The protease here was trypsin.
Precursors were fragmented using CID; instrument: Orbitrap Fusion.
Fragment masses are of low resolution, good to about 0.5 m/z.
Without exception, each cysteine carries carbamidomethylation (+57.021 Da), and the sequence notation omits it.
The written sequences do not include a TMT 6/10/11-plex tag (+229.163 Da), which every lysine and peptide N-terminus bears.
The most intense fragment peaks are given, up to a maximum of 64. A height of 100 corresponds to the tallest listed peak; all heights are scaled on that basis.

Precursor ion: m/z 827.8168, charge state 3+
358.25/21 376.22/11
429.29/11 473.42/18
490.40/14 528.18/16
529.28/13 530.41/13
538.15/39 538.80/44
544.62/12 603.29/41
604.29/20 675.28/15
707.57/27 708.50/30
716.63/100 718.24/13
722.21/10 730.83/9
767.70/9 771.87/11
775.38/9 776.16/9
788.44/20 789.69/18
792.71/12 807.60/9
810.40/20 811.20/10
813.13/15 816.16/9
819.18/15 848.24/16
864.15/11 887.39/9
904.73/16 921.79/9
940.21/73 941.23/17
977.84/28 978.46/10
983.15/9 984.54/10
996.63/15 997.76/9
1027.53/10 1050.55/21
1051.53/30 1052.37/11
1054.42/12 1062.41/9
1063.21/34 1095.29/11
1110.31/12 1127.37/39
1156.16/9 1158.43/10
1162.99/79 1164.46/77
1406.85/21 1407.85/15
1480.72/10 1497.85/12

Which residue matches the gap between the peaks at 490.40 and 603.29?
Subtraction gives 112.89, which matches the residue mass of leucine or isoleucine (L/I) (113.08).

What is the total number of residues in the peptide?
Residues: 15.

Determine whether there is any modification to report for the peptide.
No, none.

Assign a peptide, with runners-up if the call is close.
QAVFLFDQLDKDINK
Certainty: confident, 99%
Close rivals: -

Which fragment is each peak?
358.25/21 [b1 or y1-H2O] 376.22/11 [y1]
429.29/11 [b2] 473.42/18 [?]
490.40/14 [y2] 528.18/16 [b3]
529.28/13 [?] 530.41/13 [?]
538.15/39 [?] 538.80/44 [y5 2+]
544.62/12 [?] 603.29/41 [y3]
604.29/20 [y3 13C] 675.28/15 [b4]
707.57/27 [?] 708.50/30 [?]
716.63/100 [y8 2+] 718.24/13 [y4]
722.21/10 [?] 730.83/9 [?]
767.70/9 [?] 771.87/11 [?]
775.38/9 [?] 776.16/9 [?]
788.44/20 [b5] 789.69/18 [?]
792.71/12 [?] 807.60/9 [?]
810.40/20 [?] 811.20/10 [?]
813.13/15 [?] 816.16/9 [?]
819.18/15 [?] 848.24/16 [?]
864.15/11 [?] 887.39/9 [?]
904.73/16 [?] 921.79/9 [?]
940.21/73 [b12 2+] 941.23/17 [?]
977.84/28 [y12 2+] 978.46/10 [?]
983.15/9 [?] 984.54/10 [?]
996.63/15 [b13 2+] 997.76/9 [?]
1027.53/10 [y13 2+] 1050.55/21 [b7]
1051.53/30 [?] 1052.37/11 [?]
1054.42/12 [?] 1062.41/9 [?]
1063.21/34 [?] 1095.29/11 [?]
1110.31/12 [?] 1127.37/39 [?]
1156.16/9 [?] 1158.43/10 [?]
1162.99/79 [?] 1164.46/77 [?]
1406.85/21 [b10] 1407.85/15 [b10 13C]
1480.72/10 [?] 1497.85/12 [?]

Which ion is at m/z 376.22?
m/z 376.22 is labelled y1, which refers to the last residue (K), charge 1+.

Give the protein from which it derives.
Nucleolar protein 56 (PAPYR_10545, A0ABQ8UBD6), residues 985 to 999.